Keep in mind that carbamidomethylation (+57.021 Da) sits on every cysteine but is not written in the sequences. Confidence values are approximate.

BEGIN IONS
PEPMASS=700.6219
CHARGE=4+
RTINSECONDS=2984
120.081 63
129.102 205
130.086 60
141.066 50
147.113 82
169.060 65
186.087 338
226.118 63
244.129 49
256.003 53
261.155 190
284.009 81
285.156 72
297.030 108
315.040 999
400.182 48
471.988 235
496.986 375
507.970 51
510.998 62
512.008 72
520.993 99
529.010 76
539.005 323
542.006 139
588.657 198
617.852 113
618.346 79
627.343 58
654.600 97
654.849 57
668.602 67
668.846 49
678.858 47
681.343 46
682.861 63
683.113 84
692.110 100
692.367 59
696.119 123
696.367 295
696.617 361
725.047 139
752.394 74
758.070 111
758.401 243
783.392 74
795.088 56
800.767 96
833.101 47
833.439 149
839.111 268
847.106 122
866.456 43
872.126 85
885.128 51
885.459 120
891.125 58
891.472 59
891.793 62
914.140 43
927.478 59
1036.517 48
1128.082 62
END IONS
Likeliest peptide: ANVDKVFFDLMREIRTKKMSENK
Conf.: 90%
Other contenders: nothing close
Modified residues: none | Cleavages seen: 10 of 22 | Source protein: Ras-related protein Ral-B (RALB, P11234) | Precursor neutral mass: 2798.458 Da | Order not shown by the fragments: F7-D9, L10-E13, I14-E21
Peak identities: 120.081 imm F, 129.102 y1-18, 130.086 y1-17, 147.113 y1, 169.060 b2-17, 186.087 b2, 244.129 y2-17, 261.155 y2, 285.156 b3, 400.182 b4, 588.657 y14(3+), 617.852 y10(2+), 627.343 b6, 682.861 y22(4+), 683.113 y22(4+) M+1, 696.119 p-18(4+), 696.367 p-17(4+), 696.617 p-17(4+) M+1, 725.047 y17(3+), 758.070 y18(3+), 758.401 y18(3+) M+1, 783.392 b13(2+), 800.767 y19(3+), 839.111 y20(3+), 847.106 b21(3+), 872.126 y21(3+), 885.128 b22(3+), 885.459 b22(3+) M+1, 1036.517 b9, 1128.082 y18-17(2+)

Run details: The sample is from Homo sapiens. The digesting enzyme was trypsin. The fragments were produced by HCD.